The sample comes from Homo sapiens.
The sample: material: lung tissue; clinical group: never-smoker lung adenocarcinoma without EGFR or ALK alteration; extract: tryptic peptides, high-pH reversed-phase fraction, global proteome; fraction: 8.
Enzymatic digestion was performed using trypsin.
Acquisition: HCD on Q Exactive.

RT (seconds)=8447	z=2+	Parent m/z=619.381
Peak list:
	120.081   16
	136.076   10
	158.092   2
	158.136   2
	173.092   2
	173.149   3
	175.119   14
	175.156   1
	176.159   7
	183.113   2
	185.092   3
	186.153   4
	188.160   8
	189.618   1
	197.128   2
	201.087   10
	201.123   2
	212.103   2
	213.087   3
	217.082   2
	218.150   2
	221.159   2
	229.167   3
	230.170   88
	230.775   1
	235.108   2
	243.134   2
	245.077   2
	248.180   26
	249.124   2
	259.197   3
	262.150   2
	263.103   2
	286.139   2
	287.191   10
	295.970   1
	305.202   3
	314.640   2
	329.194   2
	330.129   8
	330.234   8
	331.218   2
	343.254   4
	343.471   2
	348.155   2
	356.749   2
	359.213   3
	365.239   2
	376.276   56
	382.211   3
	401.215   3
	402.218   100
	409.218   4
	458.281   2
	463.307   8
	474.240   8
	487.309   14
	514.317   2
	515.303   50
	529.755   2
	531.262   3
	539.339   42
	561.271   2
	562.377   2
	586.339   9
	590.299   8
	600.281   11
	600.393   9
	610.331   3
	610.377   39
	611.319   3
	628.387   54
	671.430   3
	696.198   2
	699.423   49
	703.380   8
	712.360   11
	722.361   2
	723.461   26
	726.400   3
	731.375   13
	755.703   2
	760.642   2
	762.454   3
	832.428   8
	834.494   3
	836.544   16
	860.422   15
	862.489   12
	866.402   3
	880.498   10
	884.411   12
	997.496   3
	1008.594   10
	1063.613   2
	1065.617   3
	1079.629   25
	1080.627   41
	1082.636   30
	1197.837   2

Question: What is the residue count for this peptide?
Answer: It contains 7 residues.

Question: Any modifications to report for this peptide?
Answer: Yes, namely a TMT 6/10/11-plex tag on the N-terminus and a TMT 6/10/11-plex tag on K7.

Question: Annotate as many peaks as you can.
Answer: [(376.276, "y1 +K[TMT6plex]"), (539.339, "y2 +Y"), (610.377, "y3 +A"), (723.461, "y4 +L"), (836.544, "y5 +I"), (287.191, "b1 +[TMT6plex]-G"), (402.218, "b2 +D"), (515.303, "b3 +I"), (628.387, "b4 +L"), (699.423, "b5 +A"), (862.489, "b6 +Y"), (259.197, "a1"), (487.309, "a3"), (600.393, "a4"), (671.430, "a5"), (834.494, "a6"), (235.108, "int(AY)"), (136.076, "immonium Y"), (230.170, "tag ion")]

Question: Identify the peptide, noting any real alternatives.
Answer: [TMT6plex]-GDILAYK[TMT6plex] - very strong

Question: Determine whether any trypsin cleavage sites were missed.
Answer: None were missed.

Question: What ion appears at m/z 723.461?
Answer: The ion observed at m/z 723.461 is y4. It represents the last 4 residues (LAYK), charge 1+.

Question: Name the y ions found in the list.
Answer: y1, y2, y3, y4 and y5.